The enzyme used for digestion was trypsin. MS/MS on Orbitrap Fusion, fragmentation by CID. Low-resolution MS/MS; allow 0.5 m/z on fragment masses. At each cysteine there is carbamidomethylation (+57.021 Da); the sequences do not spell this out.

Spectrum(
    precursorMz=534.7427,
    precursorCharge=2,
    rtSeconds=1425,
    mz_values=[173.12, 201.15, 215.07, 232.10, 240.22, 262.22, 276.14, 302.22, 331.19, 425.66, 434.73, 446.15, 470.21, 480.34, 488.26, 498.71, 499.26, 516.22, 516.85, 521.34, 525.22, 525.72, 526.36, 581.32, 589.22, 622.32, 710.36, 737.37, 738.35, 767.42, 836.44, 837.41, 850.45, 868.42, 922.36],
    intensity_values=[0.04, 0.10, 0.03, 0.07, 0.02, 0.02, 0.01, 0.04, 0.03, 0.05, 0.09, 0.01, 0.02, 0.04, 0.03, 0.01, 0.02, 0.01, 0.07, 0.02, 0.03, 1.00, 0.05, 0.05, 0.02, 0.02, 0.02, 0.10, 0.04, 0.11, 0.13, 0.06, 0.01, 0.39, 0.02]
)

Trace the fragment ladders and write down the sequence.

The precursor appears at m/z 534.7427 with charge 2+; its neutral mass is 1067.471 Da.

Start at 19.018 (water plus a proton) and follow the y series from the C-terminus:
y2 276.14: +257.12 = maybe A + W, or C(+57.02) + P, or E + K/Q, or R + T; order not shown
y4 480.34: +204.20 = maybe F + G, or G + M(+15.99); order not shown
y5 581.32: +100.98 = T
y6 710.36: +129.04 = E
y7 767.42: +57.06 = G
y8 868.42: +101.00 = T
From the last y ion to the whole peptide (MH+): 200.06 = maybe A + E, or L/I + S, or T + V; order not shown

b ions: N-terminus first, starting mass one proton (1.007):
b2 201.15: +200.14 = maybe A + E, or L/I + S, or T + V; order not shown
b3 302.22: +101.07 = T
b? 488.26: +186.04 = maybe W, or A + D, or E + G, or S + V; order not shown
b? 589.22: +100.96 = T
b? 922.36: +333.14 = maybe F + W, or M(+15.99) + W; order not shown
Remaining mass between the last b ion and MH+ - H2O: 128.11 = K/Q

Given the precursor mass, the b ion at 922.36 and the y ion at 276.14 break bonds that are 129.01 apart: E

So far the sequence reads [200.14]TGET[204.20]E(K/Q), with masses in place of the unread parts.

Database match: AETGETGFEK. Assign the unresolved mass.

- AE: calculated 200.080, observed 200.14
- GF: calculated 204.090, observed 204.20
Total: 1067.477 Da calculated, 1067.471 Da from the precursor.

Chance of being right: 0.99
Labelled peaks: a2 at 173.12, b2 at 201.15, y2 at 276.14, b3 at 302.22, a4 at 331.19, y8^2+ at 434.73, b5-H2O at 470.21, y4 at 480.34, b5 at 488.26, y9^2+ at 499.26, parent-H2O^2+ at 525.72, y5 at 581.32, b6 at 589.22, y6 at 710.36, y7 at 767.42, y8-H2O at 850.45, y8 at 868.42, b9 at 922.36